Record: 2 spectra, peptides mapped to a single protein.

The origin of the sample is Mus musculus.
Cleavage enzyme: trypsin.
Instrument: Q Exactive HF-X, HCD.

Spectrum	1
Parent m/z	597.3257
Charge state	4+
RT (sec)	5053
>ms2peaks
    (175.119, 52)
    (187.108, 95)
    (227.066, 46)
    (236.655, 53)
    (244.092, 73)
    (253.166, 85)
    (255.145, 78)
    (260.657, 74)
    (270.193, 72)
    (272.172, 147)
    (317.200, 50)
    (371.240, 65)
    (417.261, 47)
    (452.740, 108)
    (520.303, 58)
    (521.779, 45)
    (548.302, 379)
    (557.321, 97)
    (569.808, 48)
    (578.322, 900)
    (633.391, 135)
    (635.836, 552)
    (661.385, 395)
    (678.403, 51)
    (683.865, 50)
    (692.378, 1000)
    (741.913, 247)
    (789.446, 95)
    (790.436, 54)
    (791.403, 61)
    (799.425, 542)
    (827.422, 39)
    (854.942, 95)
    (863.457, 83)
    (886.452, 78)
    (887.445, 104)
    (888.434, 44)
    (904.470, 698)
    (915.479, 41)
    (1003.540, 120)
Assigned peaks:
ion	m/z
y1	175.119
y2	272.172
y3	371.240
y4	557.321
y7	886.452
y8++	521.779
y9++	578.322
y10++	635.836
y11++	692.378
y12++	741.913
y13++	799.425
y14++	863.457
b2	270.193
b3	417.261
b4	548.302
b5	661.385
b6	789.446
b7	904.470
b7++	452.740
b8	1003.540
y2-NH3	255.145
y9-NH3++	569.808
y11-NH3++	683.865
y14-NH3++	854.942
b2-NH3	253.166
b7-NH3	887.445
a4	520.303
a5	633.391
internal QD	244.092
Likeliest peptide: IRFMLQDVLDLRQSNWVPR
Confidence: 99%
Other candidates: n/a

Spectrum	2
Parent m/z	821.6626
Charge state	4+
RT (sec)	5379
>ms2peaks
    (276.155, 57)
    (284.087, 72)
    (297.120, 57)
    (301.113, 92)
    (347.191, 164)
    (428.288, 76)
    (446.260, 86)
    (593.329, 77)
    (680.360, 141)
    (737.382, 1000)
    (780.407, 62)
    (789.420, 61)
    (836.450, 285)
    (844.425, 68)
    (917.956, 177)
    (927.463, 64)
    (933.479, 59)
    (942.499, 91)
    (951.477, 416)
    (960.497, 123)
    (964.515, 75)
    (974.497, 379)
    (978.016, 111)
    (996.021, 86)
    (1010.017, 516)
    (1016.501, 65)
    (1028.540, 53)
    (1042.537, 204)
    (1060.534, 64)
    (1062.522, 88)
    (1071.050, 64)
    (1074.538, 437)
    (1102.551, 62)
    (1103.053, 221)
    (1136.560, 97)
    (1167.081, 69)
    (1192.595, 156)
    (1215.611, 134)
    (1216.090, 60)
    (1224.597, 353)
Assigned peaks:
ion	m/z
y2	276.155
y3	347.191
y4	446.260
y5	593.329
y6	680.360
y7	737.382
y8	836.450
y9	951.477
y11	1136.560
b9	1016.501
b14++	844.425
b15++	917.956
b16++	974.497
b17++	1010.017
b18++	1074.538
b19++	1103.053
b20++	1167.081
b21++	1224.597
b21-NH3++	1216.090
internal GQD	301.113
Likeliest peptide: VGM[Oxidation]LWREAGLSWREFLAEGQDVGSFVAEK
Confidence: 98%
Other candidates: n/a

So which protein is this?
Eukaryotic translation initiation factor 4 gamma 1 (Eif4g1, Q6NZJ6).